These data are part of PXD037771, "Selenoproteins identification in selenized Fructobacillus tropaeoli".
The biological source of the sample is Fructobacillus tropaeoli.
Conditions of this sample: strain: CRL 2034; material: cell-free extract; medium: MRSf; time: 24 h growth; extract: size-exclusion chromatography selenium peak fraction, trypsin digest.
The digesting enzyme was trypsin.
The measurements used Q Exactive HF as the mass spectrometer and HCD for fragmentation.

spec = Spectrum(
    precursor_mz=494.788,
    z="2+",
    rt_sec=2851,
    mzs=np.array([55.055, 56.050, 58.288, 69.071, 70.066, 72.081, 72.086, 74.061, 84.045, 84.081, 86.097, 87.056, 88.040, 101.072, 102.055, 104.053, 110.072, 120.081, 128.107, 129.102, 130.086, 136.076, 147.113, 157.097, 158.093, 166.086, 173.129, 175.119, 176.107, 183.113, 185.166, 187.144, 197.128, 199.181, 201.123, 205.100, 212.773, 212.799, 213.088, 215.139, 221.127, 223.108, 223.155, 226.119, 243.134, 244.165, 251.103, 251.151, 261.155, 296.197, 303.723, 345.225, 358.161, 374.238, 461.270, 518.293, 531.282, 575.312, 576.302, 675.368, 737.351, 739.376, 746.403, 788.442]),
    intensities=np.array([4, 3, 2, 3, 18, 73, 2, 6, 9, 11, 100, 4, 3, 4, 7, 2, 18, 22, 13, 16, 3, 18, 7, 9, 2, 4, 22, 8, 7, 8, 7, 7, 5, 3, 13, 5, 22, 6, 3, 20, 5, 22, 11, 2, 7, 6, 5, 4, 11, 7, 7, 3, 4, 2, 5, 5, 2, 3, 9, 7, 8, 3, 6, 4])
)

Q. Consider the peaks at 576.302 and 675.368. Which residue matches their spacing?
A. The observed gap, 99.066, agrees with the residue mass of valine (V), 99.068.

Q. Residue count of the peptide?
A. Its length is 9 residues.

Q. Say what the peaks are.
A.
m/z 86.097: immonium L/I
m/z 72.081: immonium V
m/z 173.129: a2
m/z 215.139: int TL
m/z 129.102: y1-H2O
m/z 201.123: b2
m/z 84.081: immonium K-NH3
m/z 261.155: y2
m/z 576.302: y5
m/z 183.113: b2-H2O
m/z 147.113: y1
m/z 187.144: int TL-CO
m/z 296.197: b3-H2O
m/z 675.368: y6
m/z 74.061: immonium T
m/z 461.270: y4
m/z 197.128: int TL-H2O
m/z 87.056: immonium N
m/z 788.442: y7
m/z 88.040: immonium D
m/z 130.086: y1-NH3
m/z 374.238: y3

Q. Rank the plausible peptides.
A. VTLVDSLNK (99%)

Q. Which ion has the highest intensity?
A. The ion at m/z 86.097 is immonium L/I, corresponding to the immonium ion of leucine or isoleucine.

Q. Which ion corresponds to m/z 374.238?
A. The annotation at m/z 374.238 is y3, which stands for the last 3 residues (LNK), charge 1+.

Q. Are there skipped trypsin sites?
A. None.